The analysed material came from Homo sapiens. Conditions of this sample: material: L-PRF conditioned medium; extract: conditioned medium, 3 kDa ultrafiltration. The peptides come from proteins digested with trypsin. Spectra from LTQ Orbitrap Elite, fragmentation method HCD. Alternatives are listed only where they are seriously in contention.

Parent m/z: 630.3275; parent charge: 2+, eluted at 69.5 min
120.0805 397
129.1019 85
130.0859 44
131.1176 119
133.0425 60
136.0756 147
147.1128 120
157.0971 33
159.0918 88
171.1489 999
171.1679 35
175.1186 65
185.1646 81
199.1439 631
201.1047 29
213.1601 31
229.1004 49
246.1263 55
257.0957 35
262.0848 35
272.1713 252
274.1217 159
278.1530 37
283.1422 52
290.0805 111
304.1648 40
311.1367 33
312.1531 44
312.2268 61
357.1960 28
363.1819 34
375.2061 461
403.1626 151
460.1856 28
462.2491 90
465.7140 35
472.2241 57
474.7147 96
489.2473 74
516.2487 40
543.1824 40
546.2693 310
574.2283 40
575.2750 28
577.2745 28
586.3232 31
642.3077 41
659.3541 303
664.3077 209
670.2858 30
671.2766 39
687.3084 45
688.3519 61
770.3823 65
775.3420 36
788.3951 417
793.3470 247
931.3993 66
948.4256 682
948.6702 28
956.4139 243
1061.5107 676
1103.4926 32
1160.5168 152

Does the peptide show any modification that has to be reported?
Yes. To report: carbamidomethylation on C4.

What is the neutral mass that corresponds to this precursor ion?
1258.640 Da [(m/z − 1.00728) × 2].

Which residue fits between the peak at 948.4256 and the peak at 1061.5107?
Difference 113.0851, in line with leucine or isoleucine (L/I) (residue mass 113.0841).

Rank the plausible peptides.
VVLC[Carbamidomethyl]ELGNPMK (99%)

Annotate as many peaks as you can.
171.1489 = a2; 948.4256 = y8; 1061.5107 = y9; 199.1439 = b2; 375.2061 = y3; 788.3951 = y7; 546.2693 = y5; 659.3541 = y6; 274.1217 = int. LC[Carbamidomethyl]; 403.1626 = int. LC[Carbamidomethyl]E; 147.1128 = y1; 290.0805 = int. C[Carbamidomethyl]E; 474.7147 = y8^2; 129.1019 = y1-H2O; 185.1646 = int. VL-CO; 489.2473 = y4; 931.3993 = y8-NH3; 770.3823 = y7-H2O; 312.2268 = b3; 133.0425 = Imm-C(cam); 472.2241 = y4-NH3; 246.1263 = int. LC[Carbamidomethyl]-CO; 229.1004 = int. PM; 130.0859 = y1-NH3; 516.2487 = int. LC[Carbamidomethyl]EL; 278.1530 = y2; 465.7140 = y8-H2O^2; 262.0848 = int. C[Carbamidomethyl]E-CO; 213.1601 = int. VL; 201.1047 = int. PM-CO; 460.1856 = int. C[Carbamidomethyl]ELG; 357.1960 = y3-H2O
Probably co-isolated: VGFYESDVMGR/2 at m/z 630.29, with 157.0971 = b2; 175.1186 = y1; 304.1648 = b3; 363.1819 = y3; 462.2491 = y4; 577.2745 = y5; 664.3077 = y6; 793.3470 = y7; 956.4139 = y8